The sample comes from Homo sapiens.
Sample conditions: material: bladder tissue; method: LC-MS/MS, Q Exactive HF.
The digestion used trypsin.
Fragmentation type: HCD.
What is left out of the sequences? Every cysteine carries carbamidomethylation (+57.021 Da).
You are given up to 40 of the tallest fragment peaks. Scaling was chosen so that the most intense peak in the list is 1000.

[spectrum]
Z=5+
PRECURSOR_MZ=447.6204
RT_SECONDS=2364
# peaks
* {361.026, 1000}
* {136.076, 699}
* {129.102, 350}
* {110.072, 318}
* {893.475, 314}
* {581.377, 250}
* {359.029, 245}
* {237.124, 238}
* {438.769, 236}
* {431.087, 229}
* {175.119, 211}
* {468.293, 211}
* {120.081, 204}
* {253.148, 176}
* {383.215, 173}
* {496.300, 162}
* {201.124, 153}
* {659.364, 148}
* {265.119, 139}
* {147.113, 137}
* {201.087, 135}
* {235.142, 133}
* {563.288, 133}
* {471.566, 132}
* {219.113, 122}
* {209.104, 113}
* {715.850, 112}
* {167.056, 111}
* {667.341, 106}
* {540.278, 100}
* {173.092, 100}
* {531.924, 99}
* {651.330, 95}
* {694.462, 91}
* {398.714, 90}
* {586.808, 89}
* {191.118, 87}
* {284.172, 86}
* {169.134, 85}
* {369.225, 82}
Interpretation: [Carbamyl]-GDKPVTYEEAHAPHYIAHR (firm, 99%)
PTMs: carbamylation on the N-terminus; Calculated mass: 2233.0665 Da; Cleavages seen: 11 of 18; Protein: Small ribosomal subunit protein uS3m (MRPS24, Q96EL2); Measured neutral mass: 2233.066 Da
Assignments: 136.076: imm. Y, 110.072: imm. H, 893.475: y(7), 175.119: y(1), 383.215: y(3), 496.300: y(4), 659.364: y(5), 715.850: y(12)²⁺, 540.278: b(5), 531.924: y(13)³⁺, 651.330: y(11)²⁺, 398.714: y(6)²⁺, 586.808: y(10)²⁺